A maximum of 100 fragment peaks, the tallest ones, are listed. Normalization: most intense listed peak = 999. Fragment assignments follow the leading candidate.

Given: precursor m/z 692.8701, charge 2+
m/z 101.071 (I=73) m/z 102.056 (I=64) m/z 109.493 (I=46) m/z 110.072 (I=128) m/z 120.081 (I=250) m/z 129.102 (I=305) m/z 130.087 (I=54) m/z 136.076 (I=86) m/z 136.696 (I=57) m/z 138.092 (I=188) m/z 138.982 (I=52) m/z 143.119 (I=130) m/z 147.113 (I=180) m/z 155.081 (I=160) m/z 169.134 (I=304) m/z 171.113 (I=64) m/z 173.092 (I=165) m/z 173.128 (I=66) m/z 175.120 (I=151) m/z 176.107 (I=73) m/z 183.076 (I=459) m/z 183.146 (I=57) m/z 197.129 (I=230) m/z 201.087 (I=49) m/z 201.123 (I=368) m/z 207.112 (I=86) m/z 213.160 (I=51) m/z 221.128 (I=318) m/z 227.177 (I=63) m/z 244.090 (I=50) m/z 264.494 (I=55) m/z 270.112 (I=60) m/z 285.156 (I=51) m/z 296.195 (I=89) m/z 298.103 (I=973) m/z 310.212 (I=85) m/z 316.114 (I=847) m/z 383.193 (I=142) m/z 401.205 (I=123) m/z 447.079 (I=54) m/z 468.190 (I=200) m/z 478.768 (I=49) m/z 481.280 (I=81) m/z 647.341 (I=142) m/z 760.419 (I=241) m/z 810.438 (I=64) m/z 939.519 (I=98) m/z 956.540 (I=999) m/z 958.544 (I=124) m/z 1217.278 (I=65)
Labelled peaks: 102.056 a1 | 129.102 y1-H2O | 130.087 y1-NH3 | 143.119 internal GL-CO | 147.113 y1 | 169.134 internal PV-CO | 171.113 internal GL | 173.092 a2 | 183.076 b2-H2O | 197.129 internal PV | 201.087 b2 | 213.160 internal VI | 285.156 internal ING | 298.103 b3-H2O | 310.212 internal IPV | 316.114 b3 | 481.280 internal PVING | 647.341 y6 | 760.419 y7 | 939.519 y9-NH3 | 956.540 y9
Call: EADIPVINGLTDK
ID confidence: secure
PTMs: none
Calculated mass: 1383.7246 Da
Explained intensity: 63%
Backbone bonds with an ion: 6 of 12
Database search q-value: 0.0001
From protein: Ornithine carbamoyltransferase (argF, P18186)
Protein's organism: Bacillus subtilis
Observed mass: 1383.726 Da
Stretches of unproven order: E1-A2, P5-V6, N8-D12

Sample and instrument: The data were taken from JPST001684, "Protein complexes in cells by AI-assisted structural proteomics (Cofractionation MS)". Sample source (organism): Bacillus subtilis subsp. subtilis str. 168. B. subtilis 168 cells crosslinked in cell with DSSO or untreated, lysed, native size-exclusion co-fractionation, trypsin digestion, C18 cleanup; label-free LC-MS/MS on Q Exactive HF with Ultimate 3000, 90 min gradient; MaxQuant peak lists. The protease here was trypsin.